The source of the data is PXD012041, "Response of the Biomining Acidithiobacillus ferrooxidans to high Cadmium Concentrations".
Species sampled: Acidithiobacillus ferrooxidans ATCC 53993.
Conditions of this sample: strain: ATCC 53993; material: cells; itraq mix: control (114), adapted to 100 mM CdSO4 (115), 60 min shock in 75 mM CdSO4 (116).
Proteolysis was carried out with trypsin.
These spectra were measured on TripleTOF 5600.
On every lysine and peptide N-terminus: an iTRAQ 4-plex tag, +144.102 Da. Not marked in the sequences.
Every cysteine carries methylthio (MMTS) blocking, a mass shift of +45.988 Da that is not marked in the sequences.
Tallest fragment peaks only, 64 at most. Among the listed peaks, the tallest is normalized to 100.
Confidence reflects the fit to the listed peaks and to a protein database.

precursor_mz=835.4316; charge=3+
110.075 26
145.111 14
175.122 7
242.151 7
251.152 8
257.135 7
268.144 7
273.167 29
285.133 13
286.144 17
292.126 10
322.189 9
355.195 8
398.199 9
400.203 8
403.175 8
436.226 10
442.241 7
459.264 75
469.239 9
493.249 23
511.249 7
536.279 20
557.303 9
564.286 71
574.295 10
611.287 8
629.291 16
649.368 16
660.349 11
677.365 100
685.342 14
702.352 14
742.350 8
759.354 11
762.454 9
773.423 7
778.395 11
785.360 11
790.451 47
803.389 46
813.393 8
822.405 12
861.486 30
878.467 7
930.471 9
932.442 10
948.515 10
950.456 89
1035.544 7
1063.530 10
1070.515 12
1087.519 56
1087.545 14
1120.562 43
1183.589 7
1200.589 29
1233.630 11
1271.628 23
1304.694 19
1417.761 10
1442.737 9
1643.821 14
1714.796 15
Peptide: QYGALLASDGLALHFTQDGVQR
P(correct): 99%
Modifications: only the fixed ones
Molecular formula: C108[13C]3H174N31[15N]O34
Precursor error: -8.4 ppm
Intensity explained: 75%
Bond coverage: 19 of 21
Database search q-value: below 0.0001
Taxon: Acidithiobacillus ferrooxidans
Fragment annotation:
| m/z | ion |
|---|---|
| 175.122 | y1+ |
| 459.264 | y4+ |
| 574.295 | y5+ |
| 702.352 | y6+ |
| 803.389 | y7+ |
| 950.456 | y8+ |
| 1087.519 | y9+ |
| 1200.589 | y10+ |
| 1271.628 | y11+ |
| 1643.821 | y15+ |
| 822.405 | y15++ |
| 273.167 | b1+ |
| 436.226 | b2+ |
| 493.249 | b3+ |
| 564.286 | b4+ |
| 677.365 | b5+ |
| 790.451 | b6+ |
| 861.486 | b7+ |
| 948.515 | b8+ |
| 1063.530 | b9+ |
| 1120.562 | b10+ |
| 1233.630 | b11+ |
| 1304.694 | b12+ |
| 1417.761 | b13+ |
| 286.144 | y2-NH3+ |
| 442.241 | y4-NH3+ |
| 932.442 | y8-H2O+ |
| 1070.515 | y9-NH3+ |
| 1183.589 | y10-NH3+ |
| 813.393 | y15-H2O++ |
| 660.349 | b5-NH3+ |
| 773.423 | b6-NH3+ |
| 762.454 | a6+ |
| 1035.544 | a9+ |
| 285.133 | int HF |
| 292.126 | int YGA |